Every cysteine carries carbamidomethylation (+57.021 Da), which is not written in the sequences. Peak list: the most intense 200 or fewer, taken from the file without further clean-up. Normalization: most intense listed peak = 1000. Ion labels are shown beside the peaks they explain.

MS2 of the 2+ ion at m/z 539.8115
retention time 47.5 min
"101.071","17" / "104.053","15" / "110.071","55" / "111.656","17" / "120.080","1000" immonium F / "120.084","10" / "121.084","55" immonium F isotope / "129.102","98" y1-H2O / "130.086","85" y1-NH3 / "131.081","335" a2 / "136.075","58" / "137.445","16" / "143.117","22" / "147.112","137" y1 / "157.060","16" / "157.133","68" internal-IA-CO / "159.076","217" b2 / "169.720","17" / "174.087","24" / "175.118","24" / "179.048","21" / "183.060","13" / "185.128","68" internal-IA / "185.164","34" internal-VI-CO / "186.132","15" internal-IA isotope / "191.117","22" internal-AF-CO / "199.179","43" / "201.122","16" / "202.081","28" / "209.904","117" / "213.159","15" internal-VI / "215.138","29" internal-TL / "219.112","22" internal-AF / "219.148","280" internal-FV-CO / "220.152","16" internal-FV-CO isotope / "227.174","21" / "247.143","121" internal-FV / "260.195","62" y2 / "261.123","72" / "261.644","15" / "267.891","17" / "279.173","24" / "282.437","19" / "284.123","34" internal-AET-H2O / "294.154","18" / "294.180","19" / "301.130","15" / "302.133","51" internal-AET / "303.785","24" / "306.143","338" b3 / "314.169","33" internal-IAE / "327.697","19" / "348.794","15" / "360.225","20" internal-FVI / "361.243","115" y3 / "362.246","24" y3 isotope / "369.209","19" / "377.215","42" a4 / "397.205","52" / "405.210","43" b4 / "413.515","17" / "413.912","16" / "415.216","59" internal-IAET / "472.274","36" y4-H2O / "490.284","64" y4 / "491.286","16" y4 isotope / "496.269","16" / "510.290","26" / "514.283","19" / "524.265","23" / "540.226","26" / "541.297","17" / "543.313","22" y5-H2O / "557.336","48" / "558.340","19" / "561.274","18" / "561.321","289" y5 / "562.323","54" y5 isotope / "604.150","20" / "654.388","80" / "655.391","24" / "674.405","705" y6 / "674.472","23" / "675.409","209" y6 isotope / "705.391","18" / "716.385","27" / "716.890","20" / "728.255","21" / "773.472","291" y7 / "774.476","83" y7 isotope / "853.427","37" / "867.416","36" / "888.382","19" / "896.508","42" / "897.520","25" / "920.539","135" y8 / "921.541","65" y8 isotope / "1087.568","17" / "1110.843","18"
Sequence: SAFVIAETLK
Estimated probability: 99%
Also possible: none
Chemical formula: C50H83N11O15
Calculated mass: 1077.6070 Da
Error: +1.3 ppm
Bonds covered: 8 of 9
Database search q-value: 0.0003
Observed mass: 1077.608 Da

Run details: The origin of the sample is Actinia fragacea. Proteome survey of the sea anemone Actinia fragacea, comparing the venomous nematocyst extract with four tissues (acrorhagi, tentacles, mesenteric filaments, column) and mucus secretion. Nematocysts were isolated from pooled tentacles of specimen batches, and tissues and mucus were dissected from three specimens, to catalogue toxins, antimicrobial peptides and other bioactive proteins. Recorded for this sample: extract: SDT buffer protein extract, trypsin digest. The digesting enzyme was trypsin. MS2 spectra: HCD, acquired on Q Exactive HF.